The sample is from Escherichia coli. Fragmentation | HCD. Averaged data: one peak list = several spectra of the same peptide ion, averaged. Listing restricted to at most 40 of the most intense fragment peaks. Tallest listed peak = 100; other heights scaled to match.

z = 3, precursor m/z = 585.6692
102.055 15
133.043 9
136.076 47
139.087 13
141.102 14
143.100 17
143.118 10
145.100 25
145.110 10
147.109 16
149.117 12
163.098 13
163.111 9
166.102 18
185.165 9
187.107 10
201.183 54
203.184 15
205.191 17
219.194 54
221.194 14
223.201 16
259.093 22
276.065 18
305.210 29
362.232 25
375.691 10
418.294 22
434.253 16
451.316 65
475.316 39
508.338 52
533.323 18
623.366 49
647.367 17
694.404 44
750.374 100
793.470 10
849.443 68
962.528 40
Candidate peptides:
* [iTRAQ8plex]-GIC[Carbamidomethyl]DVLVAN[Deamidated]GK[iTRAQ8plex] (confidence 99%)
PTMs: an iTRAQ 8-plex tag on the N-terminus, carbamidomethylation on C3, deamidation on N9 and an iTRAQ 8-plex tag on K11 | Elemental formula: C62[13C]14H131N19[15N]2O23S | Calculated mass: 1753.9858 Da | Cleavages seen: 9 of 10 | Protein match: Isoaspartyl dipeptidase (iadA, P39377) | Order not fixed by the main ion series: C3-D4
Interpreted peaks: 750.374 is b4, 849.443 is b5, 451.316 is y1, 508.338 is y2, 623.366 is y3, 694.404 is y4, 962.528 is b6, 475.316 is b2, 305.210 is intact tag, 362.232 is b1, 276.065 is int. C[Carbamidomethyl]D, 793.470 is y5, 133.043 is imm. C(cam)